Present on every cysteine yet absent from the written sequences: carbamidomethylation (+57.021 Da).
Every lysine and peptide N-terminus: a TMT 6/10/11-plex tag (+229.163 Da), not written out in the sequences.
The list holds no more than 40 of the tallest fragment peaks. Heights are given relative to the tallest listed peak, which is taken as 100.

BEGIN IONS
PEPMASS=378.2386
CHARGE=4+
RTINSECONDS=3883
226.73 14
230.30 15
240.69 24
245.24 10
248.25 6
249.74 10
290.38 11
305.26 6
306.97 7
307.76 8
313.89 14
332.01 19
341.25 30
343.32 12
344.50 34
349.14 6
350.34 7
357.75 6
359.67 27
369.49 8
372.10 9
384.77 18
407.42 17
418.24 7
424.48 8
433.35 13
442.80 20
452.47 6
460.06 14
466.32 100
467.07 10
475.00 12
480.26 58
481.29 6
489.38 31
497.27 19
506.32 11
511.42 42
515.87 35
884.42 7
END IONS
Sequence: IHVYAAHLK
P(correct): 99%
Other candidates: none close
Calculated mass: 1508.9233 Da | Intensity explained: 68% | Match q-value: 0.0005 | Protein: 40S ribosomal protein S19-1 (PAPYR_9405, A0ABQ8UC38) | Protein positions: 25-33 | Precursor neutral mass: 1508.925 Da | Termini: one end was not made by the enzyme
Matched peaks: 489.38 y2, 245.24 y2++, 313.89 y3++, 349.14 y4++, 384.77 y5++, 466.32 y6++, 515.87 y7++, 344.50 y7+++, 343.32 b1, 480.26 b2, 240.69 b2++, 290.38 b3++, 372.10 b4++, 407.42 b5++, 884.42 b6, 442.80 b6++, 511.42 b7++, 341.25 b7+++, 452.47 a2, 481.29 b2 isotope

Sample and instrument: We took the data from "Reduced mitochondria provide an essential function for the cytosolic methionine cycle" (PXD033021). Source species: Paratrimastix pyriformis. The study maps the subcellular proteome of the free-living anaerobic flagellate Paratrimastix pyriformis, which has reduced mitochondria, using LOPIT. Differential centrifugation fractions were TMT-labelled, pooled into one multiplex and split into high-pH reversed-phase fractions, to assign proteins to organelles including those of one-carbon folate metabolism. Digest: trypsin. Fragmentation was carried out by CID, with Orbitrap Fusion as the instrument. Fragment tolerance: 0.5 m/z.